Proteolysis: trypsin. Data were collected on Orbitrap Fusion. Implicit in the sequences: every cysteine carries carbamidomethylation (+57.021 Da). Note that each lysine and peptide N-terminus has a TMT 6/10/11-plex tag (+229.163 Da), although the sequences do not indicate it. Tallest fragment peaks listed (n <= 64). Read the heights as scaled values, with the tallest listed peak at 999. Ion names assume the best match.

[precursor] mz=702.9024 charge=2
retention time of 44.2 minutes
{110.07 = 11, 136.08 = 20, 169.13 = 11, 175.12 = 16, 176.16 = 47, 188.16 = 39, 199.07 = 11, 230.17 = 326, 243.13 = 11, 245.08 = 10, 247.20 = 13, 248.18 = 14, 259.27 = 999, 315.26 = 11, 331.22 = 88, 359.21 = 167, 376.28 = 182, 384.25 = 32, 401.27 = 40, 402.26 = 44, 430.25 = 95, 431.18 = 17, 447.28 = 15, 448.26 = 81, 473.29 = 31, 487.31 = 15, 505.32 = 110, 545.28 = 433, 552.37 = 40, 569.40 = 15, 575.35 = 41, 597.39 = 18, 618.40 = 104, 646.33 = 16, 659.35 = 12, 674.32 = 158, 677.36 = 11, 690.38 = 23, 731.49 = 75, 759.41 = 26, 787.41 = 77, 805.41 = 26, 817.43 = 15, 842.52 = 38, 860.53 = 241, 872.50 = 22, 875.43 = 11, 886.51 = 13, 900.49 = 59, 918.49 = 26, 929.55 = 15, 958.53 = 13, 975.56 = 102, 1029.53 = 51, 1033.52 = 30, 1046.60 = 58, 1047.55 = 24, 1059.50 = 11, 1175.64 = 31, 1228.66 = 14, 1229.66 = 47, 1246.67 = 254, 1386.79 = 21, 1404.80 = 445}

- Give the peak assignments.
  {"230.17": "tag ion", "243.13": "int(EI)", "245.08": "int(N[Deamidated]E)", "331.22": "a1", "359.21": "b1", "376.28": "y1", "402.26": "a2", "430.25": "b2", "487.31": "y2-H2O", "505.32": "y2", "545.28": "b3", "618.40": "y3", "646.33": "a4", "674.32": "b4", "731.49": "y4", "759.41": "a5", "787.41": "b5", "842.52": "y5-H2O", "860.53": "y5", "872.50": "a6", "900.49": "b6", "958.53": "y6-NH3", "975.56": "y6", "1029.53": "b7", "1046.60": "y7", "1404.80": "parent"}

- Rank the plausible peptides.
  1) EAN[Deamidated]EILEK (99%)

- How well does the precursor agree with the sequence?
  Computed m/z 702.9030, giving -0.8 ppm error.